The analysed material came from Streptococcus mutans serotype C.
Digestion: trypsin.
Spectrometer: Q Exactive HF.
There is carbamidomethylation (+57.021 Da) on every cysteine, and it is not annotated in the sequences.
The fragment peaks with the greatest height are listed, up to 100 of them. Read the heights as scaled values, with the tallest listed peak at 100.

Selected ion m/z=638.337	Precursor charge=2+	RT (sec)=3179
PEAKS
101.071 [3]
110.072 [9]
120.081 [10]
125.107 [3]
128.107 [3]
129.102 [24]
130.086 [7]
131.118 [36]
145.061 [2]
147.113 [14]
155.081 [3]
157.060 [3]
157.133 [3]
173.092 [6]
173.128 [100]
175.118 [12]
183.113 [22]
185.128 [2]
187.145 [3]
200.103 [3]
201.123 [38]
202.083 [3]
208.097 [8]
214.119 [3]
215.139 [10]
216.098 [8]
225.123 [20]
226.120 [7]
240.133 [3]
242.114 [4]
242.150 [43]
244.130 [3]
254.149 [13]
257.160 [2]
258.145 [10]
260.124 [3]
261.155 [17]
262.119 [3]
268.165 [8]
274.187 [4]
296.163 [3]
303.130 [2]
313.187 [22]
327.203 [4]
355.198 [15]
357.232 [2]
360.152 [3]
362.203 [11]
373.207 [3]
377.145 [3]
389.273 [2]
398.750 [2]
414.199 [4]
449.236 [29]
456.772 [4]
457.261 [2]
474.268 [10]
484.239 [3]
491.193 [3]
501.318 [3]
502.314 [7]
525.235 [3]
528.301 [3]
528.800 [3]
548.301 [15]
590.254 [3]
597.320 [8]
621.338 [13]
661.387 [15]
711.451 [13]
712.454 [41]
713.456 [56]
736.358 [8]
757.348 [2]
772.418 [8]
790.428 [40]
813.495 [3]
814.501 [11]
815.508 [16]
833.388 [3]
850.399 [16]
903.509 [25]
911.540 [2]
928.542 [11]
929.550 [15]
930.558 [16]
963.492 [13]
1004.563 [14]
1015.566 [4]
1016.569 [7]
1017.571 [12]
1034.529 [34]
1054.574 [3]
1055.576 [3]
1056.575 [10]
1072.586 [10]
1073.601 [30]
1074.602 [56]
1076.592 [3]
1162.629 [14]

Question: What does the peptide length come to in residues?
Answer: Residues: 11.

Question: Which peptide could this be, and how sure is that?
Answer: LQALNDFNVNK
ID confidence: almost certain

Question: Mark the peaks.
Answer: {"Imm-Q": 101.071, "Imm-F": 120.081, "y1-H2O": 129.102, "y1-NH3": 130.086, "y1": 147.113, "b2-NH3": 225.123, "b2": 242.150, "y2-NH3": 244.130, "y2": 261.155, "b3-NH3": 296.163, "b3": 313.187, "y4": 474.268, "y5": 621.338, "y6": 736.358, "y7-NH3": 833.388, "y7": 850.399, "y8": 963.492, "y9": 1034.529}
Further peaks fit a co-eluting peptide: LSATIELVSSQK (2+), giving b2 201.123, y3 362.203, b4 373.207, y4 449.236, y5 548.301, y6 661.387, y7 790.428, y8 903.509, y9 1004.563, y11 1162.629